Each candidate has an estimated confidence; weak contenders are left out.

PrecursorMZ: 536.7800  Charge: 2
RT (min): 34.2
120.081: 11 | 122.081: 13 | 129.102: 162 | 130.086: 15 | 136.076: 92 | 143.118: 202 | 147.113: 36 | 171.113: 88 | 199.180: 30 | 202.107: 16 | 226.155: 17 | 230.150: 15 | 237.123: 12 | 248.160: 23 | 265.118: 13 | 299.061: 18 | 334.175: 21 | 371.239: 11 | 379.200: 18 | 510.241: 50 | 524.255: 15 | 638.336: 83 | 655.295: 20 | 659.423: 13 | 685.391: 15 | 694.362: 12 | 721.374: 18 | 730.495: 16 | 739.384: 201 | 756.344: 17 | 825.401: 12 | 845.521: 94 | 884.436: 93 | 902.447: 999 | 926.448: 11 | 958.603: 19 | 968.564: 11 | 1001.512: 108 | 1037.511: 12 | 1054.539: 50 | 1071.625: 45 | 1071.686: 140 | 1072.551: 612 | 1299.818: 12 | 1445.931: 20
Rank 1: AVYTKMMTK 99%
PTMs: none
Backbone bonds with an ion: 8 of 8
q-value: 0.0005
Organism: Homo sapiens
Ions assigned:
  129.102 y1-H2O
  130.086 y1-NH3
  136.076 immonium Y
  143.118 a2
  147.113 y1
  171.113 b2
  230.150 y2-H2O
  237.123 YT-CO internal
  248.160 y2
  265.118 YT internal
  334.175 b3
  379.200 y3
  510.241 y4
  524.255 YTKM internal
  638.336 y5
  694.362 b6
  721.374 y6-H2O
  739.384 y6
  825.401 b7
  884.436 y7-H2O
  902.447 y7
  926.448 b8
  1001.512 y8
  1072.551 parent

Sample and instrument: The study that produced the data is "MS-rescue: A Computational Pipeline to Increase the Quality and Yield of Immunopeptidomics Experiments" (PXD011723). Source organism: Homo sapiens. Experimental condition: strain: Jurkat; material: cells; health: T-cell acute lymphoblastic leukemia; treatment: lysis with Triton X-100; dose: 0.113% (w/v); detergent concentration: high relative to critical micelle concentration; extract: HLA class I immunoprecipitation (W6/32); fraction: pooled odd fractions. Protease treatment was omitted before the peptides were measured. Acquisition was done on Orbitrap Fusion Lumos.